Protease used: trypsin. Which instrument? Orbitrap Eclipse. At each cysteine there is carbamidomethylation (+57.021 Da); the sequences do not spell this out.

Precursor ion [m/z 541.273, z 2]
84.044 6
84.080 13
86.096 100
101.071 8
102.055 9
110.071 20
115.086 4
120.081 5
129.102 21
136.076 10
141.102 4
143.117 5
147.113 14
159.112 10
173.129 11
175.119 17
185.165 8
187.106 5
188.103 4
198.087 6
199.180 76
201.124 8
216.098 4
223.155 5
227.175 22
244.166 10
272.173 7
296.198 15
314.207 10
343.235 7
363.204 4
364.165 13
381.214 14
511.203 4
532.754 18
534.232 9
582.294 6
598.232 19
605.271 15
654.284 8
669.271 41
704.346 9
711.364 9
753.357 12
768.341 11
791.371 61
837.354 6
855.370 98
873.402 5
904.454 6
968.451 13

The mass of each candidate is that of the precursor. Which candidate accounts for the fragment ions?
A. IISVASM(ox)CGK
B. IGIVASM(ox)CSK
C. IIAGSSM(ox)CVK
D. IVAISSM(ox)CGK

(A)

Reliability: firm
Ions assigned: 147.11: y1, 364.17: y3, 511.20: y4, 598.23: y5, 669.27: y6, 768.34: y7, 855.37: y8, 968.45: y9, 227.18: b2, 314.21: b3, 129.10: y1-H2O, 187.11: y2-NH3, 534.23: y5-CH4SO, 605.27: y6-CH4SO, 791.37: y8-CH4SO, 837.35: y8-H2O, 904.45: y9-CH4SO, 296.20: b3-H2O, 199.18: a2, 532.75: precursor-NH3++, 173.13: internal IS-CO, 201.12: internal IS, 84.08: imm. K-NH3, 86.10: imm. L/I